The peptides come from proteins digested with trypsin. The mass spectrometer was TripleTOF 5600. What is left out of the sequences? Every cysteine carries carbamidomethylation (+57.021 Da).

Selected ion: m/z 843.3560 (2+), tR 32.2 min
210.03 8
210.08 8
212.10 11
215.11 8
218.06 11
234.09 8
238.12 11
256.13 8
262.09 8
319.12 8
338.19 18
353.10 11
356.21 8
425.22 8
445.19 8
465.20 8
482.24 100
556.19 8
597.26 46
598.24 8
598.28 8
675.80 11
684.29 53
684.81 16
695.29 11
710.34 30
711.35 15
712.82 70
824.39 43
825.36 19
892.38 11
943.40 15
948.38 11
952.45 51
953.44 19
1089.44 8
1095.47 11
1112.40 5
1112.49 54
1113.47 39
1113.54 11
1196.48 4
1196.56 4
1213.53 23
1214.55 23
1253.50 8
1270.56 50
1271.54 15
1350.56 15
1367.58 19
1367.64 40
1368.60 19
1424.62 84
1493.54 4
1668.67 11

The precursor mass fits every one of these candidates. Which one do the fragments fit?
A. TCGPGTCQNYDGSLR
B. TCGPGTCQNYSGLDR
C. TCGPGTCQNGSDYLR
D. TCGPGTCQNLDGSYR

Candidate D, TCGPGTCQNLDGSYR.

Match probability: 99%
Ions assigned:
212.10	int(GPG)
218.06	int(CG)
234.09	a2
238.12	int(PGT-H2O)
256.13	int(PGT)
262.09	b2
338.19	y2
425.22	y3
482.24	y4
597.26	y5
675.80	y12-NH3^2
684.29	y12^2
710.34	y6
712.82	y13^2
824.39	y7
952.45	y8
1089.44	b10
1095.47	y9-NH3
1112.49	y9
1196.48	y10-NH3
1213.53	y10
1270.56	y11
1350.56	y12-NH3
1367.58	y12
1424.62	y13